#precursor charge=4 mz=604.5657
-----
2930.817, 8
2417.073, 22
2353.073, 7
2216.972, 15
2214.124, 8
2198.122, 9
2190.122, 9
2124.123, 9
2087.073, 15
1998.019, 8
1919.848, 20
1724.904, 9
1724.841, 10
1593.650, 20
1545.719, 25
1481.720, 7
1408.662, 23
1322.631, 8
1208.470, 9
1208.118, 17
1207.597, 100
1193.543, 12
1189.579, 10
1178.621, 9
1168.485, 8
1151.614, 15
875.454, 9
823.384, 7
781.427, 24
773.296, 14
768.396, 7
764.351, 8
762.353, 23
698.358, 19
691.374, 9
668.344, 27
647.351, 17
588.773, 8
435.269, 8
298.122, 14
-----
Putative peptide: unassigned

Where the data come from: This sample is of Mus musculus origin. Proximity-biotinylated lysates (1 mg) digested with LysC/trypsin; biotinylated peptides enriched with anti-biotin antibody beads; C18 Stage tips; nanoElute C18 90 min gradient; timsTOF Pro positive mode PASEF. Recorded for this sample: treatment: proximity-dependent biotinylation of Lima1 interactors; extract: anti-biotin antibody enrichment of biotinylated peptides. Digestion of the proteins employed trypsin. Acquisition instrument: timsTOF Pro. The peak lists were processed by MaxQuant, which moves fragments of known charge to their 1+ m/z.